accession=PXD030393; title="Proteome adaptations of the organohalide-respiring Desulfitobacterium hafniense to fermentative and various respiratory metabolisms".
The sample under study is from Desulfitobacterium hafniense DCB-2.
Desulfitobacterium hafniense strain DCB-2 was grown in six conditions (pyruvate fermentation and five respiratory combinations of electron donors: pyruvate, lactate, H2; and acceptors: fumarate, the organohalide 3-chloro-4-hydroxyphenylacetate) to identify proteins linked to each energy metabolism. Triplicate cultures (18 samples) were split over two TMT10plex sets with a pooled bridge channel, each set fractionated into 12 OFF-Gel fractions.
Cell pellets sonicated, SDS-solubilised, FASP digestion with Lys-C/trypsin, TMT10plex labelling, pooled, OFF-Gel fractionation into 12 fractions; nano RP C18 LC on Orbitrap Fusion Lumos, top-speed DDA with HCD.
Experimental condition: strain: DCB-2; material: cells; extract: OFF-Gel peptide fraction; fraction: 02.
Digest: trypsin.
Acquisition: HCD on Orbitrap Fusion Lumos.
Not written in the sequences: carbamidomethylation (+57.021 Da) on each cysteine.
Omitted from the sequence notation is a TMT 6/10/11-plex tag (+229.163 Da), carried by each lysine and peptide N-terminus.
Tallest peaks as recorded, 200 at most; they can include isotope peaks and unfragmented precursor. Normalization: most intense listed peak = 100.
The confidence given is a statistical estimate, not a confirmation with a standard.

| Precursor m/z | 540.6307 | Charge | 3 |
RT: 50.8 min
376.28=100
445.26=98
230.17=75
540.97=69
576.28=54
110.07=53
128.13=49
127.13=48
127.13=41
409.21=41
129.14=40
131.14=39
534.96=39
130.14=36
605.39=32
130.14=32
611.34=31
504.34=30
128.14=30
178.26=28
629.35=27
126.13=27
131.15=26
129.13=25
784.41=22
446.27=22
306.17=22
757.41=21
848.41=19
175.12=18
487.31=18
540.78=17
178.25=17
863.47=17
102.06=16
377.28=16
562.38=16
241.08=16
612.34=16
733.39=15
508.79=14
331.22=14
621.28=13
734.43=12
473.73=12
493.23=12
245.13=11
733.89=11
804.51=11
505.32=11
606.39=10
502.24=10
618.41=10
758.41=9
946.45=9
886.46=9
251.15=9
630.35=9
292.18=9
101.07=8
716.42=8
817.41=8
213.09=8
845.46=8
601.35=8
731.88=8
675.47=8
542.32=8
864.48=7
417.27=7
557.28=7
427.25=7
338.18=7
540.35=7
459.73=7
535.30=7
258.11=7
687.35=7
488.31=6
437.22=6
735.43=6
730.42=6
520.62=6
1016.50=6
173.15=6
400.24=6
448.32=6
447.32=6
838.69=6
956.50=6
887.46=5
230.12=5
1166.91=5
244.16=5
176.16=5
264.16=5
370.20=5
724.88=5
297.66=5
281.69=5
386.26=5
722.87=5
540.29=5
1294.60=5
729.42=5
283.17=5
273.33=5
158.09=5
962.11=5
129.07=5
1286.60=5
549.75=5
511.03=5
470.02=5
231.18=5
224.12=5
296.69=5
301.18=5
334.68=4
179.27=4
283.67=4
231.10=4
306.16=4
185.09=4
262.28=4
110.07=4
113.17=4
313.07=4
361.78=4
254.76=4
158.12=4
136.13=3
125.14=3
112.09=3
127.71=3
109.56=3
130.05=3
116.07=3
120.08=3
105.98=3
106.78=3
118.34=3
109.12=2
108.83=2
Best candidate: TNPSQEETQK
Confidence in the match: 0.99
Modified residues: only the fixed ones
Formula: C62[13C]8H116N16[15N]2O25
Calculated monoisotopic mass: 1618.8568 Da
Precursor mass error: +8.3 ppm
Intensity explained: 56%
Bonds covered: 9 of 9
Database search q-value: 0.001
Organism: Desulfitobacterium hafniense
Residues the ladder does not order: none
Peak annotations:
m/z 376.28: y(1)
m/z 445.26: b(2)
m/z 230.17: whole tag
m/z 128.13: reporter
m/z 127.13: reporter
m/z 127.13: reporter
m/z 129.14: reporter
m/z 131.14: reporter
m/z 534.96: parent-NH3+++
m/z 130.14: reporter
m/z 605.39: y(3)
m/z 130.14: reporter
m/z 611.34: b(4)-H2O
m/z 504.34: y(2)
m/z 128.14: reporter
m/z 629.35: b(4)
m/z 126.13: reporter
m/z 131.15: reporter
m/z 129.13: reporter
m/z 446.27: b(2) iso1
m/z 757.41: b(5)
m/z 487.31: y(2)-NH3
m/z 863.47: y(5)
m/z 102.06: imm(E)
m/z 377.28: y(1) iso1
m/z 612.34: b(4)-H2O iso1
m/z 331.22: b(1)
m/z 734.43: y(4)
m/z 606.39: y(3) iso1
m/z 758.41: b(5) iso1
m/z 886.46: b(6)
m/z 630.35: b(4) iso1
m/z 101.07: imm(Q)
m/z 716.42: y(4)-H2O
m/z 845.46: y(5)-H2O
m/z 601.35: a(4)
m/z 542.32: b(3)
m/z 864.48: y(5) iso1
m/z 417.27: a(2)
m/z 427.25: b(2)-H2O
m/z 535.30: parent-NH3+++ iso1
m/z 488.31: y(2)-NH3 iso1
m/z 735.43: y(4) iso1
m/z 887.46: b(6) iso1
m/z 244.16: y(2)-NH3++
m/z 729.42: a(5)
m/z 231.18: whole tag iso1